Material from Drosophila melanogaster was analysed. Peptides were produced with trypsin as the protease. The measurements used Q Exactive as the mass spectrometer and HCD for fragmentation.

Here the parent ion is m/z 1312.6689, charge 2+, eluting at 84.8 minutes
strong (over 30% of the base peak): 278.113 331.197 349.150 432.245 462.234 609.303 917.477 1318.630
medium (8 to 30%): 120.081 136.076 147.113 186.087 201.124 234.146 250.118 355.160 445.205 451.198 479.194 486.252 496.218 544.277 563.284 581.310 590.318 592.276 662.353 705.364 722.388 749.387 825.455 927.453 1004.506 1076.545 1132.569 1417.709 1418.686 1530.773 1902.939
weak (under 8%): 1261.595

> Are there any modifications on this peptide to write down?
No modifications to list.

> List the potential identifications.
NYALFIGDTVLVGEQSPASVMTPSK [very high, 99%]

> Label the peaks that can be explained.
147.11: y1+; 234.15: y2+; 331.20: y3+; 432.25: y4+; 563.28: y5+; 662.35: y6+; 749.39: y7+; 917.48: y9+; 1004.51: y10+; 1132.57: y11+; 1318.63: y13+; 1417.71: y14+; 1530.77: y15+; 1902.94: y19+; 278.11: b2+; 349.15: b3+; 462.23: b4+; 609.30: b5+; 722.39: b6+; 445.21: b4-NH3+; 592.28: b5-NH3+; 705.36: b6-NH3+; 1076.55: b10-H2O+; 250.12: a2+; 581.31: a5+; 201.12: int. TV; 120.08: imm F; 136.08: imm Y

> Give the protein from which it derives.
FACT complex subunit spt16 (dre4, Q8IRG6), residues 399 to 423.

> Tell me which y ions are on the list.
y1, y2, y3, y4, y5, y6, y7, y9, y10, y11, y13, y14, y15 and y19.

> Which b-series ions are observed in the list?
b2, b3, b4, b5 and b6.